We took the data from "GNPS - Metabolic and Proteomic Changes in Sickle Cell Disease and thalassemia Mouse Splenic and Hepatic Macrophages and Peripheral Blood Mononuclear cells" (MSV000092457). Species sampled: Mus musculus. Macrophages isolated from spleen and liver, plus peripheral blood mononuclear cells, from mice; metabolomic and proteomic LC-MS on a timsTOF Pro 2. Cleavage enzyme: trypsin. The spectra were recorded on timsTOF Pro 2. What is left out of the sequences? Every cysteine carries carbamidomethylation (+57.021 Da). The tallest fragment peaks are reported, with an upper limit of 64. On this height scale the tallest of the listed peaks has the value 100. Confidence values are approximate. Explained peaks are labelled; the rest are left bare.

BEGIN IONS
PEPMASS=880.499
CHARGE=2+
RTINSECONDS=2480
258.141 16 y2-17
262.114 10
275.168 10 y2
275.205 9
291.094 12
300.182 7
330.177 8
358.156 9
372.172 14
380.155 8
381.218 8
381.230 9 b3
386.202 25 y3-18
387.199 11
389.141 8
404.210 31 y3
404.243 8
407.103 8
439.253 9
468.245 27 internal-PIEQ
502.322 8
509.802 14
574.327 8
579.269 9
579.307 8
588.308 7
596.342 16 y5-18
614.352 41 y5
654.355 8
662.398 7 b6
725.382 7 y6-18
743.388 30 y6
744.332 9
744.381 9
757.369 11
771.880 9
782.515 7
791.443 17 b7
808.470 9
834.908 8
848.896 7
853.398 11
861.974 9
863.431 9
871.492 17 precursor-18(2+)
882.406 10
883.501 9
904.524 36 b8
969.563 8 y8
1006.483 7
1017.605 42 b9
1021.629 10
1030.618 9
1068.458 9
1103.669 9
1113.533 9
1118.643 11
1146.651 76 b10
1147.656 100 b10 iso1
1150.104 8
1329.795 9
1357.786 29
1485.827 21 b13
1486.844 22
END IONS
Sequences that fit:
- [-18.0106]-EIRPALELLEPIEQK	possible